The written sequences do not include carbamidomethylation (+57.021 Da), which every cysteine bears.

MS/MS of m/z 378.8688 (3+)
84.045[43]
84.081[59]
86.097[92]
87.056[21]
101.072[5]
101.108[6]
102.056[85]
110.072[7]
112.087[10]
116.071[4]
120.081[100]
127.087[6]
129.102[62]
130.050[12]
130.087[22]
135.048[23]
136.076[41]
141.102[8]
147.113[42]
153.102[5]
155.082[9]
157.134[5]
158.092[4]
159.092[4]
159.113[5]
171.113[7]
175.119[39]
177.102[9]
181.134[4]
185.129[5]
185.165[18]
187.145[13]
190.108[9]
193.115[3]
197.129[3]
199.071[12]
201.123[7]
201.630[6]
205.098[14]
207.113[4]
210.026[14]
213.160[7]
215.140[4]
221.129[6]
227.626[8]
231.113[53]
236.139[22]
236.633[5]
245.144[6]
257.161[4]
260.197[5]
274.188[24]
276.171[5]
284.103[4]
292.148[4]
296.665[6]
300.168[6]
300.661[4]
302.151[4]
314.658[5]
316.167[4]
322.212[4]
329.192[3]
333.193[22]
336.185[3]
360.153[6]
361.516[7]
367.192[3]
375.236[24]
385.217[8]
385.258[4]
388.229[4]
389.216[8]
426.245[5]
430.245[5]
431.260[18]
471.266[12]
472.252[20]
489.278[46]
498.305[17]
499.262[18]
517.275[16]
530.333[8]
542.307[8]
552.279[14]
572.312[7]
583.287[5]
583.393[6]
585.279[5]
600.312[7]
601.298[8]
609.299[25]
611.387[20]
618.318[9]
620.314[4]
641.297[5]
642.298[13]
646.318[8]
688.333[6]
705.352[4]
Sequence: KFGPSENTVR
Certainty: firm
Modifications: none; Elemental formula: C49H79N15O16; Calculated mass: 1133.5829 Da; Error: +1.5 ppm; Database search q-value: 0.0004; Species: Pristionchus pacificus; Observed mass: 1133.585 Da
Interpreted peaks: immonium E-H2O 84.045, immonium K-NH3 84.081, immonium N 87.056, a1+ 101.108, immonium E 102.056, immonium R-NH3 112.087, immonium F 120.081, y1-NH3+ 158.092, y1+ 175.119, b4-NH3++ 207.113, y4-H2O++ 236.139, y4-NH3++ 236.633, y4++ 245.144, y2-NH3+ 257.161, y2+ 274.188, b2+ 276.171, y5-H2O++ 300.661, internal FGP 302.151, b6-H2O++ 314.658, b3-NH3+ 316.167, b3+ 333.193, y3+ 375.236, b4+ 430.245, y4-H2O+ 471.266, y4-NH3+ 472.252, y4+ 489.278, b5-H2O+ 499.262, b5+ 517.275, y5-H2O+ 600.312, y5-NH3+ 601.298, y5+ 618.318, b6+ 646.318, y6-NH3+ 688.333, y6+ 705.352

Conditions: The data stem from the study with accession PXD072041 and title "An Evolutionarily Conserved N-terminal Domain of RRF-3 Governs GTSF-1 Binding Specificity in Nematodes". The study's record names Caenorhabditis briggsae and Pristionchus pacificus. The sample: material: whole animals (gravid adults); genotype: wild type; treatment: IgG control (rabbit IgG); time: adult; extract: immunoprecipitation. Protease for the digest: trypsin. Precursors were fragmented using HCD; instrument: Q Exactive Plus.